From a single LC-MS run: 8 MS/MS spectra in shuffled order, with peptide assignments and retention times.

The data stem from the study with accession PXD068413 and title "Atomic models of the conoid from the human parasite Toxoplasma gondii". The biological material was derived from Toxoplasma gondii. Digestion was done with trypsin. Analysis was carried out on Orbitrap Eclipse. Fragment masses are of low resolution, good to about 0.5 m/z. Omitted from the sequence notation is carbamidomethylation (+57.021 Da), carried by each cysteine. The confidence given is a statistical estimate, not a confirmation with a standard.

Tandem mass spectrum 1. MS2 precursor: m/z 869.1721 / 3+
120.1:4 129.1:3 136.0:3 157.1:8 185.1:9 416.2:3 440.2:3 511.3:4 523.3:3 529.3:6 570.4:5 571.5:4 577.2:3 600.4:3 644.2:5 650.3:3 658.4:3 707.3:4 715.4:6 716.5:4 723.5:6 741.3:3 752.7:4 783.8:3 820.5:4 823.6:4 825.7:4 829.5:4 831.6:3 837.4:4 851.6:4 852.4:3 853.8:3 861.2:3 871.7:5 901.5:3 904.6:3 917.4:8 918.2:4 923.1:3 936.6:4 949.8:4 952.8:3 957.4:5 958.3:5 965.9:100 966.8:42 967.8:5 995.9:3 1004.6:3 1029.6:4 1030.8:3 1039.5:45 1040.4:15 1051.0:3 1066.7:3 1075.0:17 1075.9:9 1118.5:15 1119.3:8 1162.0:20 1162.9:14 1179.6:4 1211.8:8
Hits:
1) AIVSSAFPPVARPVALQAFLPLQGR	0.99
Ions assigned: 120.1 [Imm-F], 157.1 [a2+ or y1-H2O+], 185.1 [b2+], 440.2 [b5-H2O+], 511.3 [b6-H2O+], 529.3 [b6+], 570.4 [y5+], 658.4 [b7-H2O+], 901.5 [y8+], 965.9 [y18++], 1029.6 [y9+], 1039.5 [y19++], 1075.0 [y20++], 1118.5 [y21++], 1162.0 [y22++]
Recorded at 99.8 min

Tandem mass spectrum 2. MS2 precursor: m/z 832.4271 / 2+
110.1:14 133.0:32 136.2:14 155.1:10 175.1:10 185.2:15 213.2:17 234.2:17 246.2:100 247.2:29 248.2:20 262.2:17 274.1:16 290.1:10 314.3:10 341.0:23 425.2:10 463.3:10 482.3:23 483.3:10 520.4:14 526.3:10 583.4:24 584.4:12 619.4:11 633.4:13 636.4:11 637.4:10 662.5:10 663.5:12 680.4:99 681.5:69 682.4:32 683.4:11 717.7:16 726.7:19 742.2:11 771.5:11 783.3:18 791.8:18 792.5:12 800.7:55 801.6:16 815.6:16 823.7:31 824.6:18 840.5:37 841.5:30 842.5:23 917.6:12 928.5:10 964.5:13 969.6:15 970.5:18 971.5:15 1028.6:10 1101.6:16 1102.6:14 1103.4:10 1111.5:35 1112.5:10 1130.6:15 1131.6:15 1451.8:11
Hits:
1) VLTANHTFM(+15.99)LGTQSK	0.99
Ions assigned: 110.1 [Imm-H], 185.2 [a2+], 213.2 [b2+], 234.2 [y2+], 314.3 [b3+], 463.3 [y4+], 482.3 [b5-NH3+], 520.4 [y5+], 583.4 [y10++], 619.4 [b6-NH3+], 633.4 [y6+], 636.4 [b6+], 726.7 [y13++], 823.7 [parent-H2O++], 1028.6 [y9+], 1451.8 [y13+]
Recorded at 36.4 min

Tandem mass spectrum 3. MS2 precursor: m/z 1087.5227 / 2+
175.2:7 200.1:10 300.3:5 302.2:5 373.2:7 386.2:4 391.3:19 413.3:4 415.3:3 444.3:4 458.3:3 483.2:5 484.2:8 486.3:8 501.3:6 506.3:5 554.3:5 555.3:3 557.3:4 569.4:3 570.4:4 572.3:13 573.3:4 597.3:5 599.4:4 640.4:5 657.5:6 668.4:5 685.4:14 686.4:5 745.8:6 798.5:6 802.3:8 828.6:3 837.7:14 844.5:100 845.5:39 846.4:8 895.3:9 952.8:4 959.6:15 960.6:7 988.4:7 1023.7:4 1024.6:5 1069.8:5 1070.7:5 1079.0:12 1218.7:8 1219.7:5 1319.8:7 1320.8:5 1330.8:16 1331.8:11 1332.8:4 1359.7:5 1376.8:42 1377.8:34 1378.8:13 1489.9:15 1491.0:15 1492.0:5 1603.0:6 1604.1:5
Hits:
1) AQADDALIGTMKDPQLDSER	0.99
Ions assigned: 175.2 [y1+], 200.1 [b2+], 373.2 [y3-H2O+], 386.2 [b4+], 391.3 [y3+], 483.2 [b5-H2O+], 484.2 [b5-NH3+], 501.3 [b5+], 506.3 [y4+], 554.3 [b6-H2O+], 572.3 [b6+], 573.3 [b6+ M+1], 657.5 [a7+], 668.4 [b7-NH3+], 685.4 [b7+], 686.4 [b7+ M+1], 745.8 [y13++], 798.5 [b8+], 802.3 [y14++], 837.7 [y15++], 844.5 [y7+], 845.5 [y7+ M+1], 895.3 [y16++], 952.8 [y17++], 959.6 [y8+], 960.6 [y8+ M+1], 988.4 [y18++], 1218.7 [y10+], 1219.7 [y10+ M+1], 1319.8 [y11+], 1320.8 [y11+ M+1], 1330.8 [b13+], 1331.8 [b13+ M+1], 1359.7 [y12-NH3+], 1376.8 [y12+], 1377.8 [y12+ M+1], 1489.9 [y13+], 1491.0 [y13+ M+1], 1603.0 [y14+], 1604.1 [y14+ M+1]
Recorded at 59.0 min

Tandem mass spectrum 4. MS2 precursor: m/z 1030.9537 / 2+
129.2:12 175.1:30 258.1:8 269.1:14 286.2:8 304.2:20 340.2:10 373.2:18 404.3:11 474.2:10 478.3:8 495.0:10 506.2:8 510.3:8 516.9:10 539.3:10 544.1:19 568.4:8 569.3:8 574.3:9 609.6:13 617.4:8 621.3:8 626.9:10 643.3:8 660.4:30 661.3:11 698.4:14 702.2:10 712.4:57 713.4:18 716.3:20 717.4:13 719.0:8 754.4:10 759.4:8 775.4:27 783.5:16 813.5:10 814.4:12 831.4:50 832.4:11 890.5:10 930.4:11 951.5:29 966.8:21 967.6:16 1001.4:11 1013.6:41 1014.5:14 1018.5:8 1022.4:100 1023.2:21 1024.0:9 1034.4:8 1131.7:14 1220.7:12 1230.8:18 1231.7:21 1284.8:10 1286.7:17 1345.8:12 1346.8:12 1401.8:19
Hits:
1) ERGEEDDVIQDDQVEER	0.99
Ions assigned: 175.1 [y1+], 258.1 [a2+], 269.1 [b2-NH3+], 304.2 [y2+], 643.3 [y5-NH3+], 660.4 [y5+], 661.3 [y5+ M+1], 698.4 [b6-H2O+], 716.3 [b6+], 775.4 [y6+], 813.5 [b7-H2O+], 814.4 [b7-NH3+], 831.4 [b7+], 832.4 [b7+ M+1], 890.5 [y7+], 930.4 [b8+], 966.8 [y16++], 1001.4 [y8-NH3+], 1018.5 [y8+], 1022.4 [parent-H2O++], 1131.7 [y9+], 1230.8 [y10+], 1286.7 [b11+], 1345.8 [y11+], 1346.8 [y11+ M+1], 1401.8 [b12+]
Recorded at 32.3 min

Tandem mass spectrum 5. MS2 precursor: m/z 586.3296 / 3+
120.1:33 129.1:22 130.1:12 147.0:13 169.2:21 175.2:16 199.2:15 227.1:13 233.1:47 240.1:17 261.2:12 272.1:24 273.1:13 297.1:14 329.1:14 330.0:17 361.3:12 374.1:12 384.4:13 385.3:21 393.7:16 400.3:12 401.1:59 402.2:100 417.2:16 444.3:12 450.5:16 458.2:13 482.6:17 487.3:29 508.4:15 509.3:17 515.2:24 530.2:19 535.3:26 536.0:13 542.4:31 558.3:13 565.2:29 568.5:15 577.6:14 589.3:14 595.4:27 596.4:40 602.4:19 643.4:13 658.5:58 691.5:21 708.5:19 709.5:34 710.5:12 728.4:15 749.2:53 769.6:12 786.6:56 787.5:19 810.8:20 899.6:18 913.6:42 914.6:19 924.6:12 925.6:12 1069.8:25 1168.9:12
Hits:
1) M(+15.99)IDNVVGLIQGALNRK	0.99
Ions assigned: 120.1 [a1+], 129.1 [y1-H2O+], 147.0 [y1+], 233.1 [a2+], 261.2 [b2+], 330.0 [y6++], 400.3 [y3-NH3+], 417.2 [y3+], 450.5 [y8++], 589.3 [b5+], 658.5 [y6+], 691.5 [y13++], 749.2 [y14++], 769.6 [y7-NH3+], 786.6 [y7+], 787.5 [y7+ M+1], 899.6 [y8+], 1069.8 [y10+], 1168.9 [y11+]
Recorded at 84.5 min

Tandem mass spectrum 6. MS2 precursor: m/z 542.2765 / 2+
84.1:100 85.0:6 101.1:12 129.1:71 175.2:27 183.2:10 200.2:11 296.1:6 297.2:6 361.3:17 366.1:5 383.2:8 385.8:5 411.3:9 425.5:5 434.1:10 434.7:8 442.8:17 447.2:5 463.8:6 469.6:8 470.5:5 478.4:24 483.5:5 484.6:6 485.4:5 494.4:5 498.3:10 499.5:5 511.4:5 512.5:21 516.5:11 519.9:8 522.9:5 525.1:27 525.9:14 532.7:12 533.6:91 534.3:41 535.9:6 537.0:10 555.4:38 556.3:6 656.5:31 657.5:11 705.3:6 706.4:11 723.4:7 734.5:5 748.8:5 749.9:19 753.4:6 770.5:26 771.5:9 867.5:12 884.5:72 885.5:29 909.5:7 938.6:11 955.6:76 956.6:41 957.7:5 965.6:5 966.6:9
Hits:
1) KANNTGHWR	0.99
Ions assigned: 101.1 [a1+], 175.2 [y1+], 183.2 [b2-NH3+], 200.2 [b2+], 297.2 [b3-NH3+], 361.3 [y2+], 385.8 [y6++], 411.3 [b4-NH3+], 442.8 [y7++], 478.4 [y8++], 498.3 [y3+], 511.4 [b5-H2O+], 533.6 [parent-H2O++], 555.4 [y4+], 556.3 [y4+ M+1], 656.5 [y5+], 657.5 [y5+ M+1], 706.4 [b7-NH3+], 723.4 [b7+], 753.4 [y6-NH3+], 770.5 [y6+], 771.5 [y6+ M+1], 867.5 [y7-NH3+], 884.5 [y7+], 885.5 [y7+ M+1], 909.5 [b8+], 938.6 [y8-NH3+], 955.6 [y8+], 956.6 [y8+ M+1]
Recorded at 11.5 min

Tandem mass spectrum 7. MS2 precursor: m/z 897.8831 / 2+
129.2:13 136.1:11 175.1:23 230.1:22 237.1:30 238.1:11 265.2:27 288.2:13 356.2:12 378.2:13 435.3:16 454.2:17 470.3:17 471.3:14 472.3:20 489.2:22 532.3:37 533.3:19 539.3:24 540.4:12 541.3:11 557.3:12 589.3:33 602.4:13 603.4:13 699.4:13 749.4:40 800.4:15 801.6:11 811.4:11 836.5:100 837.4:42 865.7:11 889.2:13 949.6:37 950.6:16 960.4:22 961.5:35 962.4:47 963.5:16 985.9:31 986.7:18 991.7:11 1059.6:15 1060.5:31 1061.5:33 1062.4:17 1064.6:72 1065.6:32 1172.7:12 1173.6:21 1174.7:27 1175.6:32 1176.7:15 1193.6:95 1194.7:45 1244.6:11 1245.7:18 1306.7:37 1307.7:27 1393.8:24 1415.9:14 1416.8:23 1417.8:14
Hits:
1) DGDNSLEDISCGPPYR	0.99
Ions assigned: 136.1 [Imm-Y], 175.1 [y1+], 288.2 [b3+], 435.3 [y3+], 472.3 [b5-NH3+], 489.2 [b5+], 532.3 [y4+], 589.3 [y5+], 602.4 [b6+], 749.4 [y6+], 836.5 [y7+], 837.4 [y7+ M+1], 889.2 [parent-H2O++], 949.6 [y8+], 950.6 [y8+ M+1], 1064.6 [y9+], 1065.6 [y9+ M+1], 1193.6 [y10+], 1194.7 [y10+ M+1], 1306.7 [y11+], 1307.7 [y11+ M+1], 1393.8 [y12+]
Recorded at 60.8 min

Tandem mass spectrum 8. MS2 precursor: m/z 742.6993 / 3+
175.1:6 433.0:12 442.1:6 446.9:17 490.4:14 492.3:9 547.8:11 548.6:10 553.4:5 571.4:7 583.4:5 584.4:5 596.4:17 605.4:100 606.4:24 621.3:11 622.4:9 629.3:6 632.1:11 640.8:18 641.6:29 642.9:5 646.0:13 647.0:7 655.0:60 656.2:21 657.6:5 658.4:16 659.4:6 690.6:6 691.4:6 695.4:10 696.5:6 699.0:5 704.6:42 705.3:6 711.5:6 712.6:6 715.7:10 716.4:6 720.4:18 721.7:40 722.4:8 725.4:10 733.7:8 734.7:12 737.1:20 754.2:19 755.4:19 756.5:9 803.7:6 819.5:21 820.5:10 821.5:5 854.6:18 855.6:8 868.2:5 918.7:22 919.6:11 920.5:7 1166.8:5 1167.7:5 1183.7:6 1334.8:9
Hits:
1) RPTSESPHSDDVVVVEGM(+15.99)LR	0.99
Ions assigned: 175.1 [y1+], 446.9 [b8++], 490.4 [b9++], 492.3 [y4+], 547.8 [b10++], 571.4 [b5+], 596.4 [b11-H2O++], 605.4 [b11++], 621.3 [y5+], 646.0 [b12-H2O++], 655.0 [b12++], 658.4 [b6+], 659.4 [b6+ M+1], 695.4 [b13-H2O++], 704.6 [b13++], 720.4 [y6+], 754.2 [b14++], 755.4 [b7+], 756.5 [b7+ M+1], 803.7 [b15++], 819.5 [y7+], 820.5 [y7+ M+1], 868.2 [b16++], 918.7 [y8+], 919.6 [y8+ M+1], 1334.8 [y12+]
Recorded at 37.7 min